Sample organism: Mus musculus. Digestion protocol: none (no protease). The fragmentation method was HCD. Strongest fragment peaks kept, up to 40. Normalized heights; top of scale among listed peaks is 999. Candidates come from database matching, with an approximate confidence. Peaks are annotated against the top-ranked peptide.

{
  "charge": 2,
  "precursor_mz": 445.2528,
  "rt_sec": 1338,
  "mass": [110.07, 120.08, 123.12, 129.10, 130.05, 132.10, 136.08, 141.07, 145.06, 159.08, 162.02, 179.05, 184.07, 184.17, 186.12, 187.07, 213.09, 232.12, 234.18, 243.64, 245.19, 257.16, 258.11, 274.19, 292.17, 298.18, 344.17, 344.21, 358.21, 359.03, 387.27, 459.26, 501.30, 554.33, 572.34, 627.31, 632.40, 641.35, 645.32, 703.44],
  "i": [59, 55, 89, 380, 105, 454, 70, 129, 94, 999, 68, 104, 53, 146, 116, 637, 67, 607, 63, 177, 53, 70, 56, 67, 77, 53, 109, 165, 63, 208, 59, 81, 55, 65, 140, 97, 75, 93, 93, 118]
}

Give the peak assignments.
y1 = 132.10 | y2 = 245.19 | y6 = 632.40 | y7 = 703.44 | b2 = 187.07 | b3 = 258.11 | b7 = 645.32 | b7-H2O = 627.31 | a2 = 159.08 | int. GK = 186.12 | int. AGK = 257.16 | int. AGKT = 358.21

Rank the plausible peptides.
DAAGKTTIL, probability 98%

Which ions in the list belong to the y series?
y1, y2, y6 and y7.

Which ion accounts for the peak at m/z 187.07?
The ion at m/z 187.07 is b2, corresponding to the first 2 residues (DA), charge 1+.